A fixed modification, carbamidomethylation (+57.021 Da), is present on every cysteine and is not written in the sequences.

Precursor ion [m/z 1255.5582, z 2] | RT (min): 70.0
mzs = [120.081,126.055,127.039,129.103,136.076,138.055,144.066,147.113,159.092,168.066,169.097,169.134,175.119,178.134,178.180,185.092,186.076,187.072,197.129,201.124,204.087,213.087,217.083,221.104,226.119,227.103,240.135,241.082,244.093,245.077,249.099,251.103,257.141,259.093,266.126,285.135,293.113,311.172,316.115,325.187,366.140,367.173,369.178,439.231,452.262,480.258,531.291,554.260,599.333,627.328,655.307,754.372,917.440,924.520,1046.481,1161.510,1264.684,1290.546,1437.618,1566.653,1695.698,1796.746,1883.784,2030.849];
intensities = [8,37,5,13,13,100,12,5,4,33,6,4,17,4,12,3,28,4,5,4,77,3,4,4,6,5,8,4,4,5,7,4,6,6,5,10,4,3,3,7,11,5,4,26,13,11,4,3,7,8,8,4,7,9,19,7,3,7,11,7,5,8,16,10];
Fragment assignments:
120.08	Imm-F
136.08	Imm-Y
175.12	y1
197.13	b2-H2O
325.19	b3-H2O
367.17	internal TQH
439.23	y3
452.26	a4
480.26	b4
554.26	y4
599.33	a5
627.33	b5
655.31	y5
754.37	y6
917.44	y7
1046.48	y8
1161.51	y9
1290.55	y10
1437.62	y11
1566.65	y12
1695.70	y13
1796.75	y14
1883.78	y15
2030.85	y16
Peptide: ITQHFSTEEFEDEYVTDYTR [secure, 99%]
PTMs: none; Calculated monoisotopic mass: 2509.0921 Da; Mass error: +3.9 ppm; Share of listed intensity explained: 33%; Bond coverage: 15 of 19; Source protein: Protein piccolo (Pclo, Q9QYX7); Protein positions: 2067-2086; Precursor neutral mass: 2509.102 Da; Residues the ladder does not order: I1-H4, Y18-T19

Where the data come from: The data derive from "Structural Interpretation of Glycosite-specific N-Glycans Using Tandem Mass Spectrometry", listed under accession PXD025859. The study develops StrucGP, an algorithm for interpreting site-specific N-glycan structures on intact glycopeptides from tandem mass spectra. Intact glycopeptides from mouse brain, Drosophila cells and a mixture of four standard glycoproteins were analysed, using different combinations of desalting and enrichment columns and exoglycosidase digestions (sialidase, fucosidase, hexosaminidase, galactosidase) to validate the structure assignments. Sample conditions: organism: Mus musculus; material: brain; treatment: sialidase. Digested with trypsin. The measurements used Orbitrap Fusion Lumos as the mass spectrometer and HCD for fragmentation.